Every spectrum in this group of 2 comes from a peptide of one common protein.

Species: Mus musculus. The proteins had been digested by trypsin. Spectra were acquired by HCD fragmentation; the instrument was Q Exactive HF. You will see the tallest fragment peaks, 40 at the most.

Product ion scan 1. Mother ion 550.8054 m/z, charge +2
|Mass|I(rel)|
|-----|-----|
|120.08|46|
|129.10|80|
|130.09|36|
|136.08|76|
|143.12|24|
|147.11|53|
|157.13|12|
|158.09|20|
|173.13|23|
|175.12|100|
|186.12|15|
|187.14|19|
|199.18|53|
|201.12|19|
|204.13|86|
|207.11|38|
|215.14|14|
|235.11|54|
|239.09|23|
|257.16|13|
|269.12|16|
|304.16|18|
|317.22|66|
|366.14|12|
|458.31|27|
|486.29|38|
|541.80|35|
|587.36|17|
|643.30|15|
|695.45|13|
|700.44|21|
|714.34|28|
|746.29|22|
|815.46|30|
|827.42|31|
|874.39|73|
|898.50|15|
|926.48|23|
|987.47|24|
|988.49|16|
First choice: ERDLEALVR 0.99
Marked peaks:
* 158.09 = y1-NH3
* 175.12 = y1
* 257.16 = y2-NH3
* 269.12 = b2-NH3
* 458.31 = y4
* 486.29 = y8 2+
* 541.80 = prec-H2O 2+
* 587.36 = y5
* 643.30 = b5
* 700.44 = y6
* 714.34 = b6
* 815.46 = y7
* 827.42 = b7
* 898.50 = a8
* 926.48 = b8

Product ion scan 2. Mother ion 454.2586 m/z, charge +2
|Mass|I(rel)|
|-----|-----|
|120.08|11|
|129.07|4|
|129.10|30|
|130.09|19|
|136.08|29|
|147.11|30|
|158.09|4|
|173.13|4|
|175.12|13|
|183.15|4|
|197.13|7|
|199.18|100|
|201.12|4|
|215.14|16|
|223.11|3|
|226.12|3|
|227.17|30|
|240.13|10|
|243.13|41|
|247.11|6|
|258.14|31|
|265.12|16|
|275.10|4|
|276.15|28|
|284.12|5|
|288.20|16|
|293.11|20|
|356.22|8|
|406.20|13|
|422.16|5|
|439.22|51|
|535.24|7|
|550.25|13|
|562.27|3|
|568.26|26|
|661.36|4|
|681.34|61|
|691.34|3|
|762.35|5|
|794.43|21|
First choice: LLLEYEK 0.99
Marked peaks:
* 129.10 = y1-H2O
* 130.09 = y1-NH3
* 136.08 = imm. Y
* 147.11 = y1
* 199.18 = a2
* 215.14 = int LE-CO
* 227.17 = b2
* 243.13 = int LE
* 258.14 = y2-H2O
* 265.12 = int EY-CO
* 275.10 = int EY-H2O
* 276.15 = y2
* 293.11 = int EY
* 356.22 = int LLE
* 406.20 = int LEY
* 422.16 = int EYE
* 439.22 = y3
* 535.24 = int LEYE
* 550.25 = y4-H2O
* 568.26 = y4
* 681.34 = y5
* 794.43 = y6

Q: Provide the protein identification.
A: Cilia- and flagella-associated protein 57 (Cfap57, Q9D180).

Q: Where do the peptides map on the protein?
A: LLLEYEK (787-793), ERDLEALVR (1042-1050).

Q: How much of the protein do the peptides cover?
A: The covered part amounts to 16 of 1249 residues (1%).